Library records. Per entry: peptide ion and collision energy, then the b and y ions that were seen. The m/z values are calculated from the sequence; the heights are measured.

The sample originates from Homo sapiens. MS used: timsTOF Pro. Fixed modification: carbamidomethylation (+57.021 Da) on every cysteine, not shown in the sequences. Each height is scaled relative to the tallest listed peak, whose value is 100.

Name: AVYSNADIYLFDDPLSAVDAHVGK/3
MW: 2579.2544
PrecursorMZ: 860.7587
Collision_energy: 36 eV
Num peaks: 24
440.262 46 y4
442.235 46 y9²⁺
535.251 47 b5
626.326 36 y6
662.331 53 y13²⁺
725.394 33 y7
735.865 52 y14²⁺
792.407 48 y15²⁺
796.431 40 y8
834.399 26 b8
883.463 29 y9
930.481 38 y17²⁺
987.994 28 y18²⁺
996.547 28 y10
1023.513 33 y19²⁺
1080.534 24 y20²⁺
1093.600 43 y11
1110.547 38 b10
1124.050 26 y21²⁺
1205.582 100 y22²⁺
1208.627 40 y12
1255.116 54 y23²⁺
1470.722 23 y14
1583.806 5 y15

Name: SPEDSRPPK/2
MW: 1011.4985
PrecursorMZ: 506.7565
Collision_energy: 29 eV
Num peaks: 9
314.135 50 b3
429.162 77 b4
497.319 63 y4
584.352 53 y5
672.295 64 b6
699.378 71 y6
828.421 100 y7
866.400 78 b8
925.474 55 y8

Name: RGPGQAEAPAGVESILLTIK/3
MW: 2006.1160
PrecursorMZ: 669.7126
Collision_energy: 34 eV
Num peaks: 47
214.130 3 b2
248.635 5 b5²⁺
260.197 5 y2
284.154 9 b6²⁺
348.675 8 b7²⁺
361.245 9 y3
368.204 9 b4
384.193 4 b8²⁺
432.720 12 b9²⁺
458.789 4 y8²⁺
468.238 9 b10²⁺
474.329 8 y4
496.263 26 b5
496.749 10 b11²⁺
508.324 5 y9²⁺
546.283 9 b12²⁺
567.300 34 b6
572.353 3 y11²⁺
587.413 21 y5
610.805 10 b13²⁺
620.879 42 y12²⁺
654.321 9 b14²⁺
656.398 9 y13²⁺
696.342 85 b7
700.497 19 y6
710.863 4 b15²⁺
720.919 4 y14²⁺
756.438 1 y15²⁺
767.379 100 b8
767.405 6 b16²⁺
787.529 41 y7
820.467 5 y16²⁺
864.432 3 b9
874.471 5 b18²⁺
916.571 68 y8
935.469 24 b10
992.491 48 b11
1015.640 8 y9
1072.661 28 y10
1091.559 12 b12
1143.698 12 y11
1220.602 1 b13
1240.751 5 y12
1307.634 2 b14
1311.788 2 y13
1420.718 1 b15
1440.831 3 y14

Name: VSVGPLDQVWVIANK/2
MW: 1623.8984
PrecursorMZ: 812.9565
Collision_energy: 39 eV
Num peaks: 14
332.193 100 y3
343.198 49 b4
445.277 64 y4
544.345 88 y5
553.334 85 b6
730.425 65 y6
796.420 76 b8
829.493 61 y7
895.488 84 b9
957.552 94 y8
1072.579 56 y9
1282.715 56 y11
1293.720 46 b12
1339.737 38 y12